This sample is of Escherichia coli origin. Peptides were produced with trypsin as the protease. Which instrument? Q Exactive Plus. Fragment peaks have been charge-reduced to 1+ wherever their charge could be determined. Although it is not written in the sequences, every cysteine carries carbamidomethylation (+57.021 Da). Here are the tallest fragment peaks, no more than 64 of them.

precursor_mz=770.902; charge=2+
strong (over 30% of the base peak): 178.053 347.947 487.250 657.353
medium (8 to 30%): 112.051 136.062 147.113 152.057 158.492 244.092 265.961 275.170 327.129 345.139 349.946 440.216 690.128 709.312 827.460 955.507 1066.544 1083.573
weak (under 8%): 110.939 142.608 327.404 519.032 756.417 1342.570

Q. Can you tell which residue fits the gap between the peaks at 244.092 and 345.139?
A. Measured gap 101.047 versus residue mass 101.048: a match to threonine (T).

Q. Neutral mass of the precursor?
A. M = (m/z − 1.00728) × 2 = 1539.789 Da.

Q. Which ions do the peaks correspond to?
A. y1 +K 147.11 | y2 +Q 275.17 | y4 +PD 487.25 | y6 +GL 657.35 | y7 +V 756.42 | y8 +A 827.46 | y10 +QQ 1083.57 | b2 +EN 244.09 | b3 +T 345.14 | y10-NH3 1066.54 | b3-H2O 327.13 | b4-H2O 440.22

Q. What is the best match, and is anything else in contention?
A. {"ENTLQQAVGLPDQK": 0.99}

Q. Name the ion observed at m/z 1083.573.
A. You are looking at y10 at m/z 1083.573, which corresponds to the last 10 residues (QQAVGLPDQK), charge 1+.

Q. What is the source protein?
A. Thiol:disulfide interchange protein DsbG (dsbG, P58320), residues 226 to 239.